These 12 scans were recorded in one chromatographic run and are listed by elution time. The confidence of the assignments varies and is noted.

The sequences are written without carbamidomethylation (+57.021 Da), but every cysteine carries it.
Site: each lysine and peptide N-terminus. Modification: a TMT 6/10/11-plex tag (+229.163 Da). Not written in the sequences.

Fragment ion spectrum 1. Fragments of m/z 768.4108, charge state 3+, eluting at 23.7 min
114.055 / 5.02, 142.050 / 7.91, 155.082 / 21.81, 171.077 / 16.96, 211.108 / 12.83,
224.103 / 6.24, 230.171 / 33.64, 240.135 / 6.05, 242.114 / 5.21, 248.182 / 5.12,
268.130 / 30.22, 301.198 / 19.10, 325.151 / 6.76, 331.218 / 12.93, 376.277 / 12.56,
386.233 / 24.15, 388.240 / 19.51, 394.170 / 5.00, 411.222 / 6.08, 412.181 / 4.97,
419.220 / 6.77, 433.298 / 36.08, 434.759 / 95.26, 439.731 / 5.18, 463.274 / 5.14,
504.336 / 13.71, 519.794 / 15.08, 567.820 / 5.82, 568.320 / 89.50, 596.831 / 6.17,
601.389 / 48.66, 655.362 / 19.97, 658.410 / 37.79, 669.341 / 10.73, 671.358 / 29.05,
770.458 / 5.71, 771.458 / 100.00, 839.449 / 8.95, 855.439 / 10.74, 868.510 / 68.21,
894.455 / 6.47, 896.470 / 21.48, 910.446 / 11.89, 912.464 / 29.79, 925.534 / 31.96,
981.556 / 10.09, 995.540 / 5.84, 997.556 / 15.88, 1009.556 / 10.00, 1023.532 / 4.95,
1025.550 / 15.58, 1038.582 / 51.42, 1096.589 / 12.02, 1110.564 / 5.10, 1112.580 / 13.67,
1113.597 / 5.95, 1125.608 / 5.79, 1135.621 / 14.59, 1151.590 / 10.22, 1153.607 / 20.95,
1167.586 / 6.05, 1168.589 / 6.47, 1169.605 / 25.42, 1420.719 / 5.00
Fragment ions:
  376.277 y1
  433.298 y2
  504.336 y3
  601.389 y4
  301.198 y4++
  658.410 y5
  771.458 y6
  386.233 y6++
  868.510 y7
  434.759 y7++
  925.534 y8
  463.274 y8++
  1038.582 y9
  519.794 y9++
  568.320 y10++
  596.831 y11++
  1168.589 b11
  155.082 internal GP
  171.077 internal GP(ox)
  211.108 internal PP(ox)
  268.130 internal GPP(ox)
  325.151 internal GPP(ox)G
  230.171 intact tag
Rank 1: VGP(ox)P(ox)GP(ox)SGNAGPP(ox)GPP(ox)GPAGK
Conf.: 0.65
Also possible: none found

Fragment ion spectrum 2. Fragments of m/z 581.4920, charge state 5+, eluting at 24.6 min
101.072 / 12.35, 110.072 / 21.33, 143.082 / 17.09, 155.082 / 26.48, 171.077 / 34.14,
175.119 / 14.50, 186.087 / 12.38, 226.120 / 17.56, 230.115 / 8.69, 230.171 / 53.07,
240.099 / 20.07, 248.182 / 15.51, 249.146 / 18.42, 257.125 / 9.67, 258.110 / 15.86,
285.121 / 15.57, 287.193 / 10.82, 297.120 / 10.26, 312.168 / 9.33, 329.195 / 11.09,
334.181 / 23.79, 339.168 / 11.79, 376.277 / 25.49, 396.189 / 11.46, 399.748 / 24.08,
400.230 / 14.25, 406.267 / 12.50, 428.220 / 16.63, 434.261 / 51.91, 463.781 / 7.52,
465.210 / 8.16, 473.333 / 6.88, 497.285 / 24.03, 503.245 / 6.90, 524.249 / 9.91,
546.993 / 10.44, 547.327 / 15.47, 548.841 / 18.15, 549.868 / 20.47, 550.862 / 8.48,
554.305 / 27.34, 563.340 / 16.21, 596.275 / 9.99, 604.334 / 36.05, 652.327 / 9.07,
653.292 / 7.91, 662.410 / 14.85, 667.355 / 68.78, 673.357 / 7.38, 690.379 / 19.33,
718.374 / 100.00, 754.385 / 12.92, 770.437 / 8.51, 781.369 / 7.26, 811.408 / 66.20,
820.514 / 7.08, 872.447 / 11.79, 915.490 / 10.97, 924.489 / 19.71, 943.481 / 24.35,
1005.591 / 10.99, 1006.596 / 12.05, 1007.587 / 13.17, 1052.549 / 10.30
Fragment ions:
  175.119 y1
  329.195 y3
  400.230 y4
  497.285 y5
  249.146 y5++
  554.305 y6
  667.355 y7
  334.181 y7++
  754.385 y8
  811.408 y9
  924.489 y10
  1052.549 y12
  287.193 b1
  434.261 b2
  604.334 b4
  718.374 b5
  872.447 b7
  943.481 b8
  312.168 y3-NH3
  406.267 a2
  690.379 a5
  915.490 a8
  143.082 internal P(ox)G-CO
  155.082 internal PG
  171.077 internal P(ox)G
  186.087 internal GQ
  226.120 internal PGA
  240.099 internal P(ox)GS-H2O
  257.125 internal QQ
  258.110 internal P(ox)GS
  285.121 internal P(ox)GN
  339.168 internal PGAP(ox)
  396.189 internal PGAP(ox)G
  524.249 internal P(ox)GPAGQ
  101.072 immonium Q
  230.171 intact tag
Rank 1: GFP(ox)GNPGAP(ox)GSP(ox)GPAGQQGAIGSP(ox)GPAGPR
Conf.: 0.65
Also possible: none found

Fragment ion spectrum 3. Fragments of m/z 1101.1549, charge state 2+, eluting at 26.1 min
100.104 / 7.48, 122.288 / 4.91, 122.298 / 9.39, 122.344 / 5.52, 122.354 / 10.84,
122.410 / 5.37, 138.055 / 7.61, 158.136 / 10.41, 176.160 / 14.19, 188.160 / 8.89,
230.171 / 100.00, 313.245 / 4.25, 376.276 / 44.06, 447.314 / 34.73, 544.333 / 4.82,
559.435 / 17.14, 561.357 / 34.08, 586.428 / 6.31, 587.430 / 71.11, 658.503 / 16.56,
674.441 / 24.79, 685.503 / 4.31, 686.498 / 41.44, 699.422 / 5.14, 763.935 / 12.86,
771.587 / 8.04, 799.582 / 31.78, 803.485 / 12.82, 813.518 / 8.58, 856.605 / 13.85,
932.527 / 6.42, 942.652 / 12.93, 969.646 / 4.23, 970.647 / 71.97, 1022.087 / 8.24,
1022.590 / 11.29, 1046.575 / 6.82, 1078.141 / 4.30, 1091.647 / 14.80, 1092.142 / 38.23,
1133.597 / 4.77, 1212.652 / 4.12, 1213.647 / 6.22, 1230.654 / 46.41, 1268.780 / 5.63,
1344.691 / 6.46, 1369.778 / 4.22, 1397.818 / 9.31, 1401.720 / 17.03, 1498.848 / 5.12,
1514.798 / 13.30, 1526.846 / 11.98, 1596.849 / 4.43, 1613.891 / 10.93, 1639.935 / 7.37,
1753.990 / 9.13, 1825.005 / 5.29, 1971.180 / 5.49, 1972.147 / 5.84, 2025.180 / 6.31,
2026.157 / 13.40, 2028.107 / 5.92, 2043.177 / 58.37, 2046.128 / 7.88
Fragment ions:
  376.276 y1
  447.314 y2
  561.357 y3
  674.441 y4
  803.485 y5
  932.527 y6
  1046.575 y7
  1133.597 y8
  1230.654 y9
  1344.691 y10
  1401.720 y11
  1514.798 y12
  587.430 b1
  686.498 b2
  799.582 b3
  856.605 b4
  970.647 b5
  1268.780 b8
  1397.818 b9
  763.935 b10++
  1639.935 b11
  1753.990 b12
  544.333 y3-NH3
  1212.652 y9-H2O
  1596.849 y13-NH3
  559.435 a1
  658.503 a2
  771.587 a3
  942.652 a5
  1091.647 parent-H2O++
  1092.142 parent-NH3++
  230.171 intact tag
  1213.647 y9-H2O iso1
Rank 1: KVLGNPSNEELNAK as its M+1 isotope
Conf.: 0.99
Also possible: none found
Bonds covered: 13 of 13
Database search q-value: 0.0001
Protein's organism: Homo sapiens
Residues whose order the peaks leave open: none

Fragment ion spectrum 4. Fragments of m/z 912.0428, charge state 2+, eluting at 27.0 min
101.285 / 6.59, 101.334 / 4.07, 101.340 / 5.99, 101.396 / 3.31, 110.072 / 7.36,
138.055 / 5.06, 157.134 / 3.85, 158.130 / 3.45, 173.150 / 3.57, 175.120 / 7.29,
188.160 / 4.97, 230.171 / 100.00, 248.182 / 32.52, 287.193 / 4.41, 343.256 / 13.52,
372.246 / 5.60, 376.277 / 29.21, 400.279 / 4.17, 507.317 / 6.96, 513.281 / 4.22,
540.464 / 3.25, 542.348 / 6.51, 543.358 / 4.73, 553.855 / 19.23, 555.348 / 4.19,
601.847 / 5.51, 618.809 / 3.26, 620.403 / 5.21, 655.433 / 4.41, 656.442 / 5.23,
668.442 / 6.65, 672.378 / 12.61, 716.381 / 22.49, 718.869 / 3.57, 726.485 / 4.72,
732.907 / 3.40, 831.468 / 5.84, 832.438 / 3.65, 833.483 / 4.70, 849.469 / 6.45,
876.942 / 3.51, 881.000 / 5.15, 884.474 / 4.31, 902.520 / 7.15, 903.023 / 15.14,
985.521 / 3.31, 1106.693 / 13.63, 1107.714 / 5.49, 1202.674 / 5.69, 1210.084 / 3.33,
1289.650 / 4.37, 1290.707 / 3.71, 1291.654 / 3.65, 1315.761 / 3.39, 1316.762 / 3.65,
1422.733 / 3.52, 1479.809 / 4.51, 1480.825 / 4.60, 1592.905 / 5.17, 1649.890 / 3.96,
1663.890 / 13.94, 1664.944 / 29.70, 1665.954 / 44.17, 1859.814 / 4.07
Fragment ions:
  376.277 y1
  507.317 y2
  620.403 y3
  1106.693 y5
  553.855 y5++
  1479.809 y9
  343.256 b1
  400.279 b2
  716.381 b5
  1202.674 b7
  601.847 b7++
  1315.761 b8
  902.520 parent-H2O++
  903.023 parent-NH3++
  230.171 intact tag
  1316.762 b8 iso1
  1480.825 y9 iso1
Rank 1: LGSNDKEIMK as its M+1 isotope
Conf.: 0.99
Also possible: none found
Bonds covered: 6 of 9
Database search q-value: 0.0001
Protein's organism: Homo sapiens
Residues whose order the peaks leave open: S3-D5, K6-E7

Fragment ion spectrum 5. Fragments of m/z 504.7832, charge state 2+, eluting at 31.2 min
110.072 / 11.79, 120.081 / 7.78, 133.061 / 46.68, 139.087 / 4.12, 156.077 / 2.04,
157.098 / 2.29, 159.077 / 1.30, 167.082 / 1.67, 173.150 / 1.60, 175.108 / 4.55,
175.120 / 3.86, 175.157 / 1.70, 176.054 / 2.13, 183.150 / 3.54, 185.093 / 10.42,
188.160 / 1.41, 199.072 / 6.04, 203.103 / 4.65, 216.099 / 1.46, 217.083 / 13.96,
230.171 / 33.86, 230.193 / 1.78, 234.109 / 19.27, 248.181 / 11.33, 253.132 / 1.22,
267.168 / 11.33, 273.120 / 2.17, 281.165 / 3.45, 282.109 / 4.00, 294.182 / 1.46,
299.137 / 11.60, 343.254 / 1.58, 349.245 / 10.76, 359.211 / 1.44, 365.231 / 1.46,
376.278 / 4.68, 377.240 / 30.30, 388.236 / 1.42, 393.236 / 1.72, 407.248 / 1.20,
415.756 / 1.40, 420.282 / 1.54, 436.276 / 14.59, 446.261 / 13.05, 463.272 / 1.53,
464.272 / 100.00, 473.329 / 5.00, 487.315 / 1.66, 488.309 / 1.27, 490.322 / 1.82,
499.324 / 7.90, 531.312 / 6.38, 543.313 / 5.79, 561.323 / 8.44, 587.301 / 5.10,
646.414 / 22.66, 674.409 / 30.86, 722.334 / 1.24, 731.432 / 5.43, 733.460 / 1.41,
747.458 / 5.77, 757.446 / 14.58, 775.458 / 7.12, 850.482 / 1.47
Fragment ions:
  133.061 y1
  234.109 y2
  377.240 b1
  464.272 b2
  561.323 b3
  674.409 b4
  775.458 b5
  216.099 y2-H2O
  217.083 y2-NH3
  446.261 b2-H2O
  543.313 b3-H2O
  757.446 b5-H2O
  349.245 a1
  436.276 a2
  646.414 a4
  747.458 a5
  157.098 internal SP-CO
  167.082 internal SP-H2O
  175.108 internal TT-CO
  185.093 internal SP
  203.103 internal TT
  120.081 immonium F
  230.171 intact tag
Rank 1: FSPLTTN
Conf.: 0.99
Also possible: none found
Bonds covered: 6 of 6
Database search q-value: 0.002
Protein's organism: Homo sapiens
Residues whose order the peaks leave open: none

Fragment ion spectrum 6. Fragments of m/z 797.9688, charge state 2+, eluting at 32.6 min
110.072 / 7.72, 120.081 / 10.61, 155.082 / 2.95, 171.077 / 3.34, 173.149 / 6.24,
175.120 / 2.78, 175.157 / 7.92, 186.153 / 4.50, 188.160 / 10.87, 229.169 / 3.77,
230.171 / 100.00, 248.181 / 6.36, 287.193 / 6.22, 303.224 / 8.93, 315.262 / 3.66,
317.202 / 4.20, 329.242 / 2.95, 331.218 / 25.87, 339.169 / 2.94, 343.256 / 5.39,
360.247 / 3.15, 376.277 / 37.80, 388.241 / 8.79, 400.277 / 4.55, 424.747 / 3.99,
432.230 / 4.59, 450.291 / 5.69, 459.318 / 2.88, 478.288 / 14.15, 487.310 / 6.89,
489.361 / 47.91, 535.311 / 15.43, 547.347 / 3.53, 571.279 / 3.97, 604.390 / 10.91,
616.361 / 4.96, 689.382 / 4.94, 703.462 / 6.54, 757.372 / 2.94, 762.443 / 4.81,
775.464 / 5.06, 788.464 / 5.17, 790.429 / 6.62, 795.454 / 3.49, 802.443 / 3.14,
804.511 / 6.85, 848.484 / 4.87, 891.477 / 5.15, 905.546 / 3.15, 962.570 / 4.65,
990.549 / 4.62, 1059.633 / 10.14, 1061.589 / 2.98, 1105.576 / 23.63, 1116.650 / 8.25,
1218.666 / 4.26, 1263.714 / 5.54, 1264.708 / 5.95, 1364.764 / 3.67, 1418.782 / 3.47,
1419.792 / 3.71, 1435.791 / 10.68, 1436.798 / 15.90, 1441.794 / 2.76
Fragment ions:
  376.277 y1
  489.361 y2
  604.390 y3
  1116.650 y7
  1263.714 y8
  331.218 b1
  478.288 b2
  990.549 b6
  1105.576 b7
  1218.666 b8
  303.224 a1
  450.291 a2
  788.464 parent-H2O++
  120.081 immonium F
  230.171 intact tag
  1264.708 y8 iso1
Rank 1: TFRLNEDIK as its M+1 isotope
Conf.: 0.50
Also possible: TFRLNEIDK as its M+1 isotope (0.25)
These differ by one swap of neighbours.

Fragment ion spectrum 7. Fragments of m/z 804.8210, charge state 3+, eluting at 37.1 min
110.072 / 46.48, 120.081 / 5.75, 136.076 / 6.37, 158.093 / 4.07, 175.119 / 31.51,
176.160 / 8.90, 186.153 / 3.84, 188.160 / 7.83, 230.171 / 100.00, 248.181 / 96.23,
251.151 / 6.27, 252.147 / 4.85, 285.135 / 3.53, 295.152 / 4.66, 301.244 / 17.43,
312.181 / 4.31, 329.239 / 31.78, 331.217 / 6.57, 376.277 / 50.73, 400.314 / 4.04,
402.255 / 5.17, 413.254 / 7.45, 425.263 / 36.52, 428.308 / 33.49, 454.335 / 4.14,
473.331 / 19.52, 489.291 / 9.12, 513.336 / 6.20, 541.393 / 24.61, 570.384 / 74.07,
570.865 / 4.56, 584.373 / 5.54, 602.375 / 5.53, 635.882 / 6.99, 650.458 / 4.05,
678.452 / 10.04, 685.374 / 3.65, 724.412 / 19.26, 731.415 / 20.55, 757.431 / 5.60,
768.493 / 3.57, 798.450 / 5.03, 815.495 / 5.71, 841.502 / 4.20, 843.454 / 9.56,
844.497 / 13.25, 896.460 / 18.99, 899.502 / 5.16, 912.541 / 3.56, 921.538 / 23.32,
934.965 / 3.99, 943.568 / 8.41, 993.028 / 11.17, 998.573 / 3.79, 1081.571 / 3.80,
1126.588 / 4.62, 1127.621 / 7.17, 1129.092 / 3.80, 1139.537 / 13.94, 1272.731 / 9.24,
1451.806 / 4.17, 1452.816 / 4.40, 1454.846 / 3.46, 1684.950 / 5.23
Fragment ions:
  376.277 y1
  473.331 y2
  570.384 y3
  331.217 b1
  402.255 b2
  489.291 b3
  602.375 b4
  731.415 b5
  844.497 b6
  943.568 b7
  1272.731 b10
  815.495 b11++
  921.538 b13++
  912.541 b13-H2O++
  685.374 internal DKPD
  230.171 intact tag
Rank 1: TASIEIVTLDKPDPPK as its M+1 isotope
Conf.: 0.99
Also possible: none found
Bonds covered: 12 of 15
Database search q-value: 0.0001
Protein's organism: Homo sapiens
Residues whose order the peaks leave open: T8-D10, P12-D13

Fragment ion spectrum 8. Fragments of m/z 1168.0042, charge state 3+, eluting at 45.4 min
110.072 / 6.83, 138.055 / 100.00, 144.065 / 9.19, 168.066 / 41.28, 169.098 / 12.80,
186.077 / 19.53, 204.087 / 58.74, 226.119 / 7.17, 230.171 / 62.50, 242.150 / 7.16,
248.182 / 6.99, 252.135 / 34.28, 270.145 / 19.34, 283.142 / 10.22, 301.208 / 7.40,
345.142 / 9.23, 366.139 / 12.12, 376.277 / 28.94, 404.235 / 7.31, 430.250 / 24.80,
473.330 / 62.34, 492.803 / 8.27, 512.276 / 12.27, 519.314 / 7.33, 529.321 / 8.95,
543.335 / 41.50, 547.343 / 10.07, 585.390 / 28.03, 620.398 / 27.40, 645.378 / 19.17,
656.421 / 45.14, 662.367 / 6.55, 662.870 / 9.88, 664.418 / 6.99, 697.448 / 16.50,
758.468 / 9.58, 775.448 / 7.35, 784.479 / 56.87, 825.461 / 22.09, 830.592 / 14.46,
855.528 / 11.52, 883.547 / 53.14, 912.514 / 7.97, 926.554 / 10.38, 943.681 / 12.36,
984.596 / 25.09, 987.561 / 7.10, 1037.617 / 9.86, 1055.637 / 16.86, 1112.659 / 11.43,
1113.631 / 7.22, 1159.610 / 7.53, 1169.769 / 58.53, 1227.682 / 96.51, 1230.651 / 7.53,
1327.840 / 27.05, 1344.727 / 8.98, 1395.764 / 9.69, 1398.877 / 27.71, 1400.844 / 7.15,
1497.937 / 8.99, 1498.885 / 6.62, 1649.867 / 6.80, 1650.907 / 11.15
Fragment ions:
  376.277 y1
  473.330 y2
  830.592 y3
  943.681 y4
  1169.769 y6
  585.390 y6++
  1327.840 y8
  664.418 y8++
  1398.877 y9
  1497.937 y10
  301.208 b1
  430.250 b2
  543.335 b3
  656.421 b4
  784.479 b5
  883.547 b6
  984.596 b7
  1055.637 b8
  1112.659 b9
  1227.682 b10
  1395.764 b12
  1037.617 b8-H2O
  169.098 internal PA
  242.150 internal IQ
  252.135 internal PAT-H2O
  270.145 internal PAT
  345.142 internal TAGD
  512.276 internal PATLE
  697.448 internal PELK
  230.171 intact tag
Rank 1: AELIQVTAGDPATLEYTVAGTPELKPK as its M+2 isotope
Conf.: 0.99
Also possible: none found
Bonds covered: 19 of 26
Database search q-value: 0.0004
Protein's organism: Homo sapiens
Residues whose order the peaks leave open: P11-A12, T13-T17, G20-T21, P22-E23

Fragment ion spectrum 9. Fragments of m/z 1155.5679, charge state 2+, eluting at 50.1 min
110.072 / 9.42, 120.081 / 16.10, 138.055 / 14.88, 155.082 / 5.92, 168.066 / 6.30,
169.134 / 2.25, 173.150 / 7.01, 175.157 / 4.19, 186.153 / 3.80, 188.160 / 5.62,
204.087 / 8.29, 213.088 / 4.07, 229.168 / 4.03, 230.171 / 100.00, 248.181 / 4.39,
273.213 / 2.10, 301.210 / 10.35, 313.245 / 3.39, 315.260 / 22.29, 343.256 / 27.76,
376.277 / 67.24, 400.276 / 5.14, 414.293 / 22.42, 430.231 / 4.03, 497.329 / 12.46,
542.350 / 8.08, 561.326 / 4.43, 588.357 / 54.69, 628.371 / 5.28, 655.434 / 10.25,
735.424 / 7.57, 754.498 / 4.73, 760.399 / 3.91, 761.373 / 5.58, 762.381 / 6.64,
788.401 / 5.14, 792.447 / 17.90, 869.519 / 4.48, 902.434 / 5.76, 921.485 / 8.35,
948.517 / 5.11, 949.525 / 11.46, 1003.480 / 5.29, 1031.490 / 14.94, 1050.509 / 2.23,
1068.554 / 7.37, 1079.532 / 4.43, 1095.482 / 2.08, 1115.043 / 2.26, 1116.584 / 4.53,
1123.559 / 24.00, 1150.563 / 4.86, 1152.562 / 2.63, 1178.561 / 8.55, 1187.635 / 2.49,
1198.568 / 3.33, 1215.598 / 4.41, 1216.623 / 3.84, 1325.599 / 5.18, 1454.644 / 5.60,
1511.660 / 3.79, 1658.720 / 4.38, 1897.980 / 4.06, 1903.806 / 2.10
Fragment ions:
  376.277 y1
  588.357 y3
  735.424 y4
  792.447 y5
  921.485 y6
  1068.554 y7
  343.256 b1
  414.293 b2
  561.326 b3
  1095.482 b7
  497.329 b3-CH4SO
  628.371 b4-CH4SO
  788.401 b5-CH4SO
  1031.490 b7-CH4SO
  1178.561 b8-CH4SO
  315.260 a1
  1123.559 parent-CH4SO++
  120.081 immonium F
  230.171 intact tag
Rank 1: IAM(ox)MCNEFFEGFPDK
Conf.: 0.85
Also possible: none found
Bonds covered: 10 of 14
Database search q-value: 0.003
Protein's organism: Homo sapiens
Residues whose order the peaks leave open: M4-E7, P13-D14

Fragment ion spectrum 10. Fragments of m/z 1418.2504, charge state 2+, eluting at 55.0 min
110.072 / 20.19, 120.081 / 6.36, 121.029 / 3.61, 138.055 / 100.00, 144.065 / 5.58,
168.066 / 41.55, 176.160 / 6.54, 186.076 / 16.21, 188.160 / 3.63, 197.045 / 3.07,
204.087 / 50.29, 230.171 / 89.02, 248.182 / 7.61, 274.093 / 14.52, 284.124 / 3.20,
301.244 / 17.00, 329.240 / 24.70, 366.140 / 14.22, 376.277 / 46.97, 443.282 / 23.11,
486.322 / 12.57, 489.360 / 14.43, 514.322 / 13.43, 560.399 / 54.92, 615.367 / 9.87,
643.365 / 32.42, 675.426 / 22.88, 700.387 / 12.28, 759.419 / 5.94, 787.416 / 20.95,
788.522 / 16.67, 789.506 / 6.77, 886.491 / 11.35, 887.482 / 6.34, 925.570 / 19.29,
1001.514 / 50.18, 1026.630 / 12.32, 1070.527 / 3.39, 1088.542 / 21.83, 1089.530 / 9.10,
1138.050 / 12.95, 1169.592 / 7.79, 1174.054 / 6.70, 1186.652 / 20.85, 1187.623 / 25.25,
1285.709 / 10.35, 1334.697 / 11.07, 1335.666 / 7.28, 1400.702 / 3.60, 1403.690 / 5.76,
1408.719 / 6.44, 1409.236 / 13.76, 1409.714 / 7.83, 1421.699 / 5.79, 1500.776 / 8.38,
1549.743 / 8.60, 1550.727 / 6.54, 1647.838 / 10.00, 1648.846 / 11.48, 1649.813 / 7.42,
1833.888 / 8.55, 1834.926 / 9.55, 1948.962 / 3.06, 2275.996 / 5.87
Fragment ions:
  376.277 y1
  489.360 y2
  560.399 y3
  675.426 y4
  788.522 y5
  925.570 y6
  1026.630 y7
  1186.652 y8
  1285.709 y9
  329.240 b1
  443.282 b2
  514.322 b3
  643.365 b4
  700.387 b5
  787.416 b6
  886.491 b7
  1001.514 b8
  1088.542 b9
  1187.623 b10
  1334.697 b11
  1421.699 b12
  1549.743 b13
  1648.846 b14
  1138.050 b19++
  1070.527 b9-H2O
  1169.592 b10-H2O
  1403.690 b12-H2O
  301.244 a1
  486.322 a3
  615.367 a4
  759.419 a6
  1408.719 parent-H2O++
  1409.236 parent-NH3++
  110.072 immonium H
  120.081 immonium F
  230.171 intact tag
Rank 1: VNAEGSVDSVFSQVCTHLDALK as its M+1 isotope
Conf.: 0.99
Also possible: none found
Bonds covered: 21 of 21
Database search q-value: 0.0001
Protein's organism: Homo sapiens
Residues whose order the peaks leave open: none

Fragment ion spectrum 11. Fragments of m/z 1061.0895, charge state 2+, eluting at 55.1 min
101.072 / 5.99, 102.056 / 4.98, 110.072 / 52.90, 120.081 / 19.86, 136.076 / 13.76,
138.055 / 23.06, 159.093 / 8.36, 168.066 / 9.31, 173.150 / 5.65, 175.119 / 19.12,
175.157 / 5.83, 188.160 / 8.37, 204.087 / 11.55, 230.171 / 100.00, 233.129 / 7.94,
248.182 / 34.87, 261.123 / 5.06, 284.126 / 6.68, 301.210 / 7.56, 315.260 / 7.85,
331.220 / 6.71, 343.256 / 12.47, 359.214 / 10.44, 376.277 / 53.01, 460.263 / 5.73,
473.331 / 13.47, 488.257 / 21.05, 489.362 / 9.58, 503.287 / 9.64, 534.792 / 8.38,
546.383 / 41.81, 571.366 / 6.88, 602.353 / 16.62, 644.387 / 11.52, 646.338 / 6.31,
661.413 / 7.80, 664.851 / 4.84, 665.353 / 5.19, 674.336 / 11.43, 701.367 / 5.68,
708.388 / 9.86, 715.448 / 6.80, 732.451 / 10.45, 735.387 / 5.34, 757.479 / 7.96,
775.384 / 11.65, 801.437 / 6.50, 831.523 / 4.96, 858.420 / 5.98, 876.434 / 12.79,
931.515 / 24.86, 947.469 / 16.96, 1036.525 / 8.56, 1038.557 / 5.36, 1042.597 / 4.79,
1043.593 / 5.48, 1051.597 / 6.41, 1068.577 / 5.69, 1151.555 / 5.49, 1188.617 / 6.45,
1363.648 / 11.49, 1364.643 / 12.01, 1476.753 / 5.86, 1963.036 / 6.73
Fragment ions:
  376.277 y1
  489.362 y2
  546.383 y3
  661.413 y4
  732.451 y5
  831.523 y6
  359.214 b1
  488.257 b2
  674.336 b3
  775.384 b4
  876.434 b5
  947.469 b6
  1188.617 b8
  644.387 y4-NH3
  1043.593 y8-NH3
  858.420 b5-H2O
  331.220 a1
  460.263 a2
  646.338 a3
  101.072 immonium Q
  102.056 immonium E
  159.093 immonium W
  230.171 intact tag
Rank 1: EEWTTAIQTVADGLK as its M+1 isotope
Conf.: 0.99
Also possible: none found
Bonds covered: 13 of 14
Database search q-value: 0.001
Protein's organism: Homo sapiens
Residues whose order the peaks leave open: I7-Q8

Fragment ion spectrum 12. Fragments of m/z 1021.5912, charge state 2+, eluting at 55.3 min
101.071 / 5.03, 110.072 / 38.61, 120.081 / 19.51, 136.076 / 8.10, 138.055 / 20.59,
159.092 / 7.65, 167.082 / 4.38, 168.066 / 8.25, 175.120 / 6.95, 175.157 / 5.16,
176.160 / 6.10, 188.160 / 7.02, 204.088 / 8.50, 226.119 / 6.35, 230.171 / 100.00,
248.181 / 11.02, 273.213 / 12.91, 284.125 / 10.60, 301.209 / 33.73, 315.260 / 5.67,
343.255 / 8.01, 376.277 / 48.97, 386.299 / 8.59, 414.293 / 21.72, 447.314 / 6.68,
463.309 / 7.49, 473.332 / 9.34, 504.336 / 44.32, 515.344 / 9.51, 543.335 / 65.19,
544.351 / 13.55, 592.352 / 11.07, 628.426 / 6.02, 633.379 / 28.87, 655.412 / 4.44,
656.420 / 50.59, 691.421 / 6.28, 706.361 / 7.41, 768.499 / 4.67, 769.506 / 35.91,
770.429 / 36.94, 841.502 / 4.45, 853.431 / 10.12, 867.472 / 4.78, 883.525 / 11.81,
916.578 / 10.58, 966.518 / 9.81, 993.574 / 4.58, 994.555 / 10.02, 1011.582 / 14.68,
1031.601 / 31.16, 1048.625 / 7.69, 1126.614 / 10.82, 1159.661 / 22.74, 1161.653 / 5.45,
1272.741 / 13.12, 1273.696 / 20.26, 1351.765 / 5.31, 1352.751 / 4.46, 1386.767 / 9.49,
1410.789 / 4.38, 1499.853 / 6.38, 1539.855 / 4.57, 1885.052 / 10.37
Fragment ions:
  376.277 y1
  447.314 y2
  504.336 y3
  633.379 y4
  883.525 y6
  1011.582 y7
  1126.614 y8
  1386.767 y10
  1499.853 y11
  301.209 b1
  414.293 b2
  543.335 b3
  656.420 b4
  769.506 b5
  916.578 b6
  1031.601 b7
  1159.661 b8
  1272.741 b9
  993.574 y7-H2O
  994.555 y7-NH3
  273.213 a1
  386.299 a2
  515.344 a3
  628.426 a4
  101.071 immonium Q
  110.072 immonium H
  120.081 immonium F
  230.171 intact tag
Rank 1: ALELLFDQLHEGAK
Conf.: 0.99
Also possible: none found
Bonds covered: 13 of 13
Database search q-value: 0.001
Protein's organism: Homo sapiens
Residues whose order the peaks leave open: none

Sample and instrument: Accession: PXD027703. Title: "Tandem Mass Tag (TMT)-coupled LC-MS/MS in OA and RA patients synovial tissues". organism=Homo sapiens. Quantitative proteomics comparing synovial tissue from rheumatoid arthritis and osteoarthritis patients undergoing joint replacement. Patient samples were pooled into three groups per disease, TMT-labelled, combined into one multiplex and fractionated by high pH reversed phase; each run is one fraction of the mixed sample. The protein sample was treated with trypsin for digestion. Mass spectrometer: Q Exactive. Fragmentation method: HCD.